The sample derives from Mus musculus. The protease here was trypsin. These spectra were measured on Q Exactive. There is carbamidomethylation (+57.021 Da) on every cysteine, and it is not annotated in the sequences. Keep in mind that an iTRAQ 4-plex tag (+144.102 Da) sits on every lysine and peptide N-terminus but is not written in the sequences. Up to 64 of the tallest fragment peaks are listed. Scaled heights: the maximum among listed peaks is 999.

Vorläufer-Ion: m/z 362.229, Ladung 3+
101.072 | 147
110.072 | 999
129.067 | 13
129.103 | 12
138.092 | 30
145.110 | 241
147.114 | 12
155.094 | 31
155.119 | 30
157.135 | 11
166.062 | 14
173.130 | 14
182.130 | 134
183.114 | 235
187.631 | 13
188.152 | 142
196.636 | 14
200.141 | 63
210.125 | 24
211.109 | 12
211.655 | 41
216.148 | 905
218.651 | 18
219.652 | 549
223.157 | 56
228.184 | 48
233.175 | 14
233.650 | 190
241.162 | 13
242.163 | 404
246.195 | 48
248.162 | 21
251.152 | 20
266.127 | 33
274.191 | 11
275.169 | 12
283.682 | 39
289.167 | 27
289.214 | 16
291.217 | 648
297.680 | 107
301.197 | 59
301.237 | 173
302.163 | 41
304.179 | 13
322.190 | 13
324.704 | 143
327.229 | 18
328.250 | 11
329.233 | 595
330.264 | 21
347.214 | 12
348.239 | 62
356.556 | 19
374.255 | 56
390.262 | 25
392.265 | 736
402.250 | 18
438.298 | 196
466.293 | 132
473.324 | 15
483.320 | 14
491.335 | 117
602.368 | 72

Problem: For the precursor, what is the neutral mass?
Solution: The m/z less the proton mass (1.00728), all multiplied by 3, is 1083.665 Da.

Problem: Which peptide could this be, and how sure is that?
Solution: AIHQVTK (prob. 0.98)

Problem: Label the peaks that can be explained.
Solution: imm Q (101.072), imm H (110.072), cleaved tag (145.110), y2-H2O^2 (187.631), a1 (188.152), y2^2 (196.636), b1 (216.148), internal IH-CO (223.157), b3^2 (233.650), internal IH (251.152), internal HQ (266.127), y1-NH3 (274.191), b4-NH3^2 (289.167), y1 (291.217), b4^2 (297.680), y4-H2O^2 (301.197), a2 (301.237), b2 (329.233), b5^2 (347.214), parent-NH3^3 (356.556), y2-H2O (374.255), y2 (392.265), a3 (438.298), b3 (466.293), y3-H2O (473.324), y3 (491.335), y4-NH3 (602.368)